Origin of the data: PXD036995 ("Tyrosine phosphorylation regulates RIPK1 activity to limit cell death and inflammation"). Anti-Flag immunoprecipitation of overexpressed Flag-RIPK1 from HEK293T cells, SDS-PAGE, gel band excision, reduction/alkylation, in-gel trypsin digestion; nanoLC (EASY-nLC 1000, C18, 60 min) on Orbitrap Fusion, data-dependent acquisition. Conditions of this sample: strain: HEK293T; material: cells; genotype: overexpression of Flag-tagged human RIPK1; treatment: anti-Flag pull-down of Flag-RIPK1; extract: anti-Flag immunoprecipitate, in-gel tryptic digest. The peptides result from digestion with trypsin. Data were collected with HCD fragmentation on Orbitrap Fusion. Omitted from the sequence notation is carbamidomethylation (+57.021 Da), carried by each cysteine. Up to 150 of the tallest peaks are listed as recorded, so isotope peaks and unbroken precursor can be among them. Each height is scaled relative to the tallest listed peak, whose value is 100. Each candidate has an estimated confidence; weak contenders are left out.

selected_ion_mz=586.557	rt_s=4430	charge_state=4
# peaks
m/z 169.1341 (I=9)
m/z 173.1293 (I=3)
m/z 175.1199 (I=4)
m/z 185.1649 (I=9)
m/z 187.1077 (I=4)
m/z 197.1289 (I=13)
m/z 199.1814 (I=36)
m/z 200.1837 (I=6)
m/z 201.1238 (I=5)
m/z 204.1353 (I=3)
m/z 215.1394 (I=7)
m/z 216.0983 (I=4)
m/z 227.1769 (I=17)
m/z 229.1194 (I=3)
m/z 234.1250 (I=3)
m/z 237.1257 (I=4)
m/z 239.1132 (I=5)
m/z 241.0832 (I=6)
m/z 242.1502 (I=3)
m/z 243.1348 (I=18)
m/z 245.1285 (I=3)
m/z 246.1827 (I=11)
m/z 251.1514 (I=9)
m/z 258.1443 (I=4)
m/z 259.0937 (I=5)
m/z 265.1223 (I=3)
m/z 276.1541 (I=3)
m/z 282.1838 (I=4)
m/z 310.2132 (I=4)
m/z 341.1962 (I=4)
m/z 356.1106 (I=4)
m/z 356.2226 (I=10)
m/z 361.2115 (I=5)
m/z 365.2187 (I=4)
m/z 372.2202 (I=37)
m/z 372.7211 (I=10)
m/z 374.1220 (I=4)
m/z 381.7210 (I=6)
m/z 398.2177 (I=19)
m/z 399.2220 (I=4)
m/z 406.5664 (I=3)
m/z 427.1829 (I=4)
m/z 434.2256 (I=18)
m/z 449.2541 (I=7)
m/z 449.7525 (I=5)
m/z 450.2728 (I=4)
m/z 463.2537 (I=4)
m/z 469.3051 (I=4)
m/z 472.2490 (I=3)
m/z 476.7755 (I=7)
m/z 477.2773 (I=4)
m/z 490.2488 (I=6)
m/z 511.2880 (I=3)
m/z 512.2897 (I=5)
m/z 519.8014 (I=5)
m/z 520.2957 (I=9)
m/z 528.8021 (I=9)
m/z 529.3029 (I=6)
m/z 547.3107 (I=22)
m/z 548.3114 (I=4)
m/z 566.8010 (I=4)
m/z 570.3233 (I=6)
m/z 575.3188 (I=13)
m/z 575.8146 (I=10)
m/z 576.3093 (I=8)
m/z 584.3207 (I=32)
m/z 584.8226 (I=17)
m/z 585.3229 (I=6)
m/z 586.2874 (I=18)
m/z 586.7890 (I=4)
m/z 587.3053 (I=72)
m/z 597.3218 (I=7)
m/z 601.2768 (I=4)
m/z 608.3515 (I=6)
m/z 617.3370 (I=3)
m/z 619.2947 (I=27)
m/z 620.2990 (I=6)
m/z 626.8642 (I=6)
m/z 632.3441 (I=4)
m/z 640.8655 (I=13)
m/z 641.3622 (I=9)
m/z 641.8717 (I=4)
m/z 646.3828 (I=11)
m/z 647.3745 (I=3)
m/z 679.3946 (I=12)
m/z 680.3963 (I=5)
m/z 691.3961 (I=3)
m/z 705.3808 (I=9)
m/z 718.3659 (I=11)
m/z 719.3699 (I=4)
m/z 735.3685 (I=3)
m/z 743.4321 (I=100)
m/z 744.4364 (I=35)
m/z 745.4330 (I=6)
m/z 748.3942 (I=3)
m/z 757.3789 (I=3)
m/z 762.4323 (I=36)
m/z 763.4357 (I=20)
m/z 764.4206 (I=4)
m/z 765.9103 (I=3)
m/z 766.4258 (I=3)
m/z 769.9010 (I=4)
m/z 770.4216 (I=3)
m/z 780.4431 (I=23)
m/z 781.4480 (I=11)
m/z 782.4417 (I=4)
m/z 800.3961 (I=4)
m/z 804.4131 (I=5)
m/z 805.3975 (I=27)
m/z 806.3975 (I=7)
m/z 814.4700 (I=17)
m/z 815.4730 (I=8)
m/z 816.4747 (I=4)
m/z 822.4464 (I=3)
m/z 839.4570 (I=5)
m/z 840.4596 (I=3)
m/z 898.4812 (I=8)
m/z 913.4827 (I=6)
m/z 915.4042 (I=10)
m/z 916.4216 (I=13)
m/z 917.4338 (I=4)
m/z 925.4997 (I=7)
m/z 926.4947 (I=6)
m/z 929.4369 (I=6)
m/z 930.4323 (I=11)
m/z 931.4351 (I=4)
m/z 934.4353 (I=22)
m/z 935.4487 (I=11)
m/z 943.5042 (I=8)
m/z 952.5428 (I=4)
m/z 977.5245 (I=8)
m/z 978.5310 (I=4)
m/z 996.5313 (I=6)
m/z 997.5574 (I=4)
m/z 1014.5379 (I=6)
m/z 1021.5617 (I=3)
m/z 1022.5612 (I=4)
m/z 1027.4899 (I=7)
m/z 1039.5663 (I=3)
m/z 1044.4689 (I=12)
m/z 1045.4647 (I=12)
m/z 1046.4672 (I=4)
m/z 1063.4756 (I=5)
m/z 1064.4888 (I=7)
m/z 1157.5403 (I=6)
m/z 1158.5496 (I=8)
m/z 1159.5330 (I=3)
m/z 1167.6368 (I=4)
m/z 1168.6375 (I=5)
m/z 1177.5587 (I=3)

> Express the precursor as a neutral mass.
Mass (neutral) 2342.199 Da, computed as (m/z − 1.00728) × 4.

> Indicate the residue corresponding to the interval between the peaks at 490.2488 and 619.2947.
The distance between the peaks is 129.0459, which fits the residue mass of glutamate (E), 129.0426.

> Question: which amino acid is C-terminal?
Lysine, i.e. K.

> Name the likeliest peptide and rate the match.
KFRPFYLSQLEESVEEDVK
Assignment confidence: firm, 99%

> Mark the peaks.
[(246.1827, "y2"), (361.2115, "y3"), (490.2488, "y4"), (619.2947, "y5"), (718.3659, "y6"), (805.3975, "y7"), (934.4353, "y8"), (1063.4756, "y9"), (839.4570, "b6"), (952.5428, "b7"), (476.7755, "b7++"), (1039.5663, "b8"), (520.2957, "b8++"), (1167.6368, "b9"), (584.3207, "b9++"), (640.8655, "b10++"), (705.3808, "b11++"), (769.9010, "b12++"), (472.2490, "y4-H2O"), (601.2768, "y5-H2O"), (916.4216, "y8-H2O"), (1158.5496, "y10-H2O"), (1159.5330, "y10-NH3"), (512.2897, "b4-NH3"), (822.4464, "b6-NH3"), (1021.5617, "b8-H2O"), (1022.5612, "b8-NH3"), (511.2880, "b8-H2O++"), (575.3188, "b9-H2O++"), (632.3441, "b10-NH3++"), (804.4131, "b13-H2O++"), (356.1106, "int EED-H2O"), (374.1220, "int EED"), (477.2773, "b7++ iso1"), (584.8226, "b9++ iso1"), (585.3229, "b9++ iso2"), (620.2990, "y5 iso1"), (641.3622, "b10++ iso1"), (719.3699, "y6 iso1"), (806.3975, "y7 iso1"), (840.4596, "b6 iso1"), (1168.6375, "b9 iso1")]

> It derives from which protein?
Receptor-interacting serine/threonine-protein kinase 1 (RIPK1, Q13546), residues 284 to 302.

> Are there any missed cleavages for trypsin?
Cleavage was missed after K1, for a total of 1.

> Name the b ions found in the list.
b6, b7, b8, b9, b10, b11 and b12.